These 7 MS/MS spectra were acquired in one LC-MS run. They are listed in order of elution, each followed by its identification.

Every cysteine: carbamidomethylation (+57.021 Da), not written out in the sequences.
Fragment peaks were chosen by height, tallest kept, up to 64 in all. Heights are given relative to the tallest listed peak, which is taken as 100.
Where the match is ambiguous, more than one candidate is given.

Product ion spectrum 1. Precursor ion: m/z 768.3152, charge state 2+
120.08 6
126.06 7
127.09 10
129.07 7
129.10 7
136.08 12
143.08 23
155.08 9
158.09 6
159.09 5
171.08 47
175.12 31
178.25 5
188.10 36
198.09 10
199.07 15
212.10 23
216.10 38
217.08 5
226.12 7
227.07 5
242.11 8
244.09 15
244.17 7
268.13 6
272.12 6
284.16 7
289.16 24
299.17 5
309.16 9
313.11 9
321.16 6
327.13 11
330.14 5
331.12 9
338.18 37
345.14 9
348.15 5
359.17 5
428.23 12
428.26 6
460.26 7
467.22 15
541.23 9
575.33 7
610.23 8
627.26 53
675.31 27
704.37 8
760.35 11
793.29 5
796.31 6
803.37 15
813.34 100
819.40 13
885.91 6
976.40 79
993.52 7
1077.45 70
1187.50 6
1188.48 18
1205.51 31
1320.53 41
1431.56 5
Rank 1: NTDQTYWCEYR
Reliability: firm
Close rivals: none
Monoisotopic mass: 1534.6147 Da
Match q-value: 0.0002
Protein: Fibroblast growth factor-binding protein 2 (FGFBP2, Q9BYJ0)
Order taken from the database: N1-T2
Annotated peaks: 813.34 (y5), 976.40 (y6), 1077.45 (y7), 627.26 (y4), 1320.53 (y9), 216.10 (b2), 338.18 (y2), 188.10 (a2), 175.12 (y1), 1205.51 (y8), 1188.48 (y8-NH3), 244.09 (internal DQ), 199.07 (b2-NH3), 467.22 (y3), 136.08 (immonium Y), 327.13 (internal TDQ-H2O), 198.09 (b2-H2O), 313.11 (b3-H2O), 331.12 (b3), 345.14 (internal TDQ), 610.23 (y4-NH3), 1187.50 (y8-H2O), 321.16 (y2-NH3), 158.09 (y1-NH3), 796.31 (y5-NH3), 159.09 (immonium W), 217.08 (internal TD)

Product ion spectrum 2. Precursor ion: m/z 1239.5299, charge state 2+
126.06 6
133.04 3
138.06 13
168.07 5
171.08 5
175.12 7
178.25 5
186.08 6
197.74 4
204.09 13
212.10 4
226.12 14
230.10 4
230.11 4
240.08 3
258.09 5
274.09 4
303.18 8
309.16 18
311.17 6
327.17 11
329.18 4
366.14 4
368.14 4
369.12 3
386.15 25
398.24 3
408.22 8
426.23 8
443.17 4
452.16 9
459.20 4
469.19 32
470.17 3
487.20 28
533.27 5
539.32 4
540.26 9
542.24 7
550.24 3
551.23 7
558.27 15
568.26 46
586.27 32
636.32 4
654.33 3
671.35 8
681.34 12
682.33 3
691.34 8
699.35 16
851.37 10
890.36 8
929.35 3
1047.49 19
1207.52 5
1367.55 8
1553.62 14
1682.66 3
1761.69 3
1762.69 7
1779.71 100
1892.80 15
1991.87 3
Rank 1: CPQTVIPEGECCPVCSATEQR
Reliability: firm
Close rivals: none
Monoisotopic mass: 2477.0444 Da
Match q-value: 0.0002
Protein: Isoform 2 of Extracellular matrix protein 2 (ECM2, O94769-2)
Order taken from the database: C1-P2, G9-E10, P13-V14, S16-A17, T18-E19
Annotated peaks: 1779.71 (y15), 568.26 (b5-H2O), 586.27 (b5), 469.19 (b4-H2O), 487.20 (b4), 386.15 (b3), 1047.49 (y9), 309.16 (internal PQT-H2O), 699.35 (b6), 558.27 (a5), 1892.80 (y16), 1553.62 (y13), 226.12 (internal PQ), 681.34 (b6-H2O), 327.17 (internal PQT), 851.37 (y7), 1367.55 (y11), 890.36 (y15++), 691.34 (y6), 426.23 (internal PQTV), 671.35 (a6), 303.18 (y2), 175.12 (y1), 1762.69 (y15-NH3), 311.17 (internal QTV-H2O), 258.09 (b2), 1207.52 (y10), 533.27 (y4), 539.32 (internal PQTVI), 329.18 (internal QTV), 459.20 (a4), 230.11 (internal QT), 212.10 (internal QT-H2O), 368.14 (b3-H2O), 230.10 (a2), 1682.66 (y14), 470.17 (b4-NH3), 682.33 (b6-NH3), 240.08 (b2-H2O), 369.12 (b3-NH3), 1761.69 (y15-H2O), 133.04 (a1), 1991.87 (y17)

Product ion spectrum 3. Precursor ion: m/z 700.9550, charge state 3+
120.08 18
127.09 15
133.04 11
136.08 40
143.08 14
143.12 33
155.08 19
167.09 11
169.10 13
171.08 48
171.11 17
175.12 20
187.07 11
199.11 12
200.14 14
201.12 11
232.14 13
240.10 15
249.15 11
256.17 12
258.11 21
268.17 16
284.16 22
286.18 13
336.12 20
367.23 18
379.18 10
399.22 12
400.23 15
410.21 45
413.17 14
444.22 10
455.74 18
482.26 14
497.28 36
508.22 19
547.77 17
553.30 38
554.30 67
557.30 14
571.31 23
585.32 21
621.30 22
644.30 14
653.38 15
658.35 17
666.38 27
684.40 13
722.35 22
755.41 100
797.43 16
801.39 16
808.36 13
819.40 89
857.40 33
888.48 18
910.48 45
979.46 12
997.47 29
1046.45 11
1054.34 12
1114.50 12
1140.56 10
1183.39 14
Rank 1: DGYAGEDCGEEVPTIEGM(ox)R
Reliability: firm
Close rivals: none
Monoisotopic mass: 2099.8412 Da
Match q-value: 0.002
Protein: Tenascin-X (TNXB, P22105)
Order taken from the database: D1-Y3, A4-E10, G17-M18
Annotated peaks: 755.41 (y7-CH4SO), 819.40 (y7), 410.21 (y7++), 136.08 (immonium Y), 621.30 (y5), 722.35 (y6), 258.11 (internal AGE), 175.12 (y1), 336.12 (b3), 508.22 (y4), 658.35 (y6-CH4SO), 801.39 (y7-H2O), 240.10 (internal AGE-H2O), 1183.39 (b11), 557.30 (y5-CH4SO), 1054.34 (b10), 133.04 (immonium C(cam)), 444.22 (y4-CH4SO), 379.18 (y3)

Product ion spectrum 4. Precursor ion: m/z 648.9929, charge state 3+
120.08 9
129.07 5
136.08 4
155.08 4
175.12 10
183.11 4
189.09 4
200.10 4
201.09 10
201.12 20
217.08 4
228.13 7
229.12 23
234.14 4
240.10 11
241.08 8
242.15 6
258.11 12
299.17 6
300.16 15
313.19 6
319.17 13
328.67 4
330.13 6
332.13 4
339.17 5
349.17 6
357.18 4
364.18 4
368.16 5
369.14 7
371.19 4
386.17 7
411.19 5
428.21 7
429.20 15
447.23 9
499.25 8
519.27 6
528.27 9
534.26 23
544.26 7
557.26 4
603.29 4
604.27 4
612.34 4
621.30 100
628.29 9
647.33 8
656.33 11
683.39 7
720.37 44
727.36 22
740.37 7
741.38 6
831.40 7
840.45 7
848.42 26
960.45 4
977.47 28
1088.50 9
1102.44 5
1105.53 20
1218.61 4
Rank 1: VEAEVQAIQEQVSSQGSR
Reliability: firm
Close rivals: none
Monoisotopic mass: 1943.9548 Da
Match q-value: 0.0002
Protein: EMILIN-3 (EMILIN3, Q9NT22)
Order taken from the database: V1-E2, G16-S17
Annotated peaks: 621.30 (y6), 720.37 (y7), 977.47 (y9), 848.42 (y8), 534.26 (y5), 229.12 (b2), 727.36 (b7), 1105.53 (y10), 201.12 (a2), 429.20 (b4), 300.16 (b3), 319.17 (y3), 258.11 (internal QE), 240.10 (internal QE-H2O), 656.33 (b6), 175.12 (y1), 201.09 (internal EA), 447.23 (y4), 528.27 (b5), 1088.50 (y10-NH3), 499.25 (internal IQEQ), 840.45 (b8), 428.21 (internal AEVQ), 228.13 (internal VQ), 831.40 (y8-NH3), 386.17 (internal QEQ), 544.26 (y10-H2O++), 242.15 (internal IQ), 313.19 (internal QAI), 299.17 (internal VQA), 330.13 (internal EAE), 411.19 (b4-H2O), 368.16 (internal QEQ-H2O), 339.17 (internal EVQ-H2O), 1218.61 (y11), 200.10 (internal QA), 960.45 (y9-NH3), 371.19 (internal IQE), 603.29 (y6-H2O), 604.27 (y6-NH3), 357.18 (internal EVQ)

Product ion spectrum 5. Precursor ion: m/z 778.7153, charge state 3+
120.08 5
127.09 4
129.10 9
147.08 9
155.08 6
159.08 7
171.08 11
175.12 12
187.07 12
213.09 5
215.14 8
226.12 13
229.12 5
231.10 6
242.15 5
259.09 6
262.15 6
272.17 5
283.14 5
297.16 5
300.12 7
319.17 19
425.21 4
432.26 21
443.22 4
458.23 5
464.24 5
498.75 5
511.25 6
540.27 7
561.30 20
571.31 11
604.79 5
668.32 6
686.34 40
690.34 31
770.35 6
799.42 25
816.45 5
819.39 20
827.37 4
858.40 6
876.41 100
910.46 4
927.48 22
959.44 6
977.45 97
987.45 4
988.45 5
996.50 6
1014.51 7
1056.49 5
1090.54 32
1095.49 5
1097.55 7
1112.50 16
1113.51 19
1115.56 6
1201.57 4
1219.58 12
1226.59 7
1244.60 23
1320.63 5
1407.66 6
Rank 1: KAEELDLQSTEITGEEELGSR
Reliability: firm
Close rivals: none
Monoisotopic mass: 2333.1234 Da
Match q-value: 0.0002
Protein: Fibronectin type III domain-containing protein 1 (FNDC1, Q4ZHG4)
Order taken from the database: K1-E4
Annotated peaks: 876.41 (y8), 977.45 (y9), 686.34 (b6), 1090.54 (y10), 690.34 (y6), 799.42 (b7), 1244.60 (b11), 927.48 (b8), 432.26 (y4), 819.39 (y7), 561.30 (y5), 319.17 (y3), 175.12 (y1), 187.07 (internal GE), 1219.58 (y11), 571.31 (b5), 215.14 (internal IT), 159.08 (internal TG), 1014.51 (b9), 1097.55 (b10-H2O), 1226.59 (b11-H2O), 959.44 (y9-H2O), 996.50 (b9-H2O), 231.10 (internal TE), 858.40 (y8-H2O), 262.15 (y2), 259.09 (internal EE), 1407.66 (y13), 1115.56 (b10), 668.32 (b6-H2O), 458.23 (b4), 498.75 (b9-H2O++), 242.15 (internal LQ), 1320.63 (y12), 229.12 (internal LD), 464.24 (b8++), 213.09 (internal TE-H2O), 1201.57 (y11-H2O)

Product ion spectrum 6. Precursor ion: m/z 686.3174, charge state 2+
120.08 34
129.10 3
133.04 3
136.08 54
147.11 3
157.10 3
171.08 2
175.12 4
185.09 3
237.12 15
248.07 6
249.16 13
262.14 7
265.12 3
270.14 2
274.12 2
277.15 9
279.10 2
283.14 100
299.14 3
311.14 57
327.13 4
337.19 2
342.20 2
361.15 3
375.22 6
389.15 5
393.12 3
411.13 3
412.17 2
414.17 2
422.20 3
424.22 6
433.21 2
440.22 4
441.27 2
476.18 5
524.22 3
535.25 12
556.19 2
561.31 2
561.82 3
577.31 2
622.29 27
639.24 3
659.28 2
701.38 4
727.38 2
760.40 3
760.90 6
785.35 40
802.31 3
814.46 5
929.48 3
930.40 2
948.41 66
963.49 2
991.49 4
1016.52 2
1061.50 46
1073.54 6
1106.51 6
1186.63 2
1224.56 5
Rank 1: FYIYYSCLDK
Reliability: firm
Close rivals: none
Monoisotopic mass: 1370.6217 Da
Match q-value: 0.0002
Protein: HHIP-like protein 2 (HHIPL2, Q6UWX4)
Order taken from the database: none
Annotated peaks: 283.14 (a2), 948.41 (y7), 311.14 (b2), 136.08 (immonium Y), 1061.50 (y8), 785.35 (y6), 120.08 (immonium F), 622.29 (y5), 249.16 (internal YI-CO), 535.25 (y4), 277.15 (internal YI), 262.14 (y2), 375.22 (y3), 424.22 (b3), 248.07 (internal SC), 1224.56 (y9), 476.18 (internal SCLD), 389.15 (internal CLD), 327.13 (internal YY), 440.22 (internal YIY), 147.11 (y1), 411.13 (internal YSC), 299.14 (internal YY-CO), 393.12 (internal YSC-H2O), 129.10 (y1-H2O), 133.04 (immonium C(cam)), 361.15 (internal SCL), 524.22 (internal YSCL), 414.17 (internal YYS), 930.40 (y7-H2O), 274.12 (internal CL)

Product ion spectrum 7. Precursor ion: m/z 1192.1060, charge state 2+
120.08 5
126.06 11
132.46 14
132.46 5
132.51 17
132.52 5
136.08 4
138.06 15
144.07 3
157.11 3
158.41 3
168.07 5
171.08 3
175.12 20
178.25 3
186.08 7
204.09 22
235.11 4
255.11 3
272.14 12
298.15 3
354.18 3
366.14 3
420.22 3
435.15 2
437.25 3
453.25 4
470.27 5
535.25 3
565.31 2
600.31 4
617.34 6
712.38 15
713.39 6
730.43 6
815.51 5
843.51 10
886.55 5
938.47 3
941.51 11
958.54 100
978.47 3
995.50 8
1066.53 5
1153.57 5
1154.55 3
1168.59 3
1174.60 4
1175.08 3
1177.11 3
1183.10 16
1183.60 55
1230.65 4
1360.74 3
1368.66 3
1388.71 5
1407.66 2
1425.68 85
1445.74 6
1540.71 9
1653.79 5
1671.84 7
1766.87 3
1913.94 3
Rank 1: RDVVFLIDGSQSAGPEFQYVR
Reliability: firm
Close rivals: none
Monoisotopic mass: 2382.1968 Da
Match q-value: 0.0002
Protein: Collagen alpha-3(VI) chain (COL6A3, P12111)
Order taken from the database: R1-D2, S10-Q11, P15-E16, Y19-V20
Annotated peaks: 958.54 (b8), 1425.68 (y13), 1183.60 (precursor-NH3++), 175.12 (y1), 1183.10 (precursor-H2O++), 712.38 (y5), 272.14 (b2), 941.51 (b8-NH3), 843.51 (b7), 1540.71 (y14), 995.50 (y8), 1671.84 (b16), 713.39 (b6-NH3), 1445.74 (b14), 730.43 (b6), 617.34 (b5), 1388.71 (b13), 470.27 (b4), 120.08 (immonium F), 1066.53 (y9), 1653.79 (y15), 815.51 (a7), 1153.57 (y10), 453.25 (b4-NH3), 600.31 (b5-NH3), 1230.65 (b11), 136.08 (immonium Y), 1368.66 (y12), 1766.87 (y16), 255.11 (b2-NH3), 157.11 (y1-H2O), 437.25 (y3), 978.47 (y8-NH3), 354.18 (b3-NH3), 938.47 (y7), 1913.94 (y17), 420.22 (y3-NH3), 565.31 (y4), 1407.66 (y13-H2O)

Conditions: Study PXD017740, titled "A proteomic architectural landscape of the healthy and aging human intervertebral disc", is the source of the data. Organism: Homo sapiens. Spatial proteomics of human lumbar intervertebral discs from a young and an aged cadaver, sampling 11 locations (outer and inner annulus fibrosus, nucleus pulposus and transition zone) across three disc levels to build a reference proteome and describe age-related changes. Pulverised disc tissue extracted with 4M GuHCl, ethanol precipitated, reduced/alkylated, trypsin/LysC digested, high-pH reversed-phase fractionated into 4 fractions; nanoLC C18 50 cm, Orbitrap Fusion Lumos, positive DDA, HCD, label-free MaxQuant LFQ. Sample conditions: material: intervertebral disc; extract: 4M guanidine hydrochloride extract, tryptic peptides; fraction: high pH reversed-phase fraction 2. Protein digestion was performed with trypsin. Instrument = Orbitrap Fusion Lumos; fragmentation = HCD.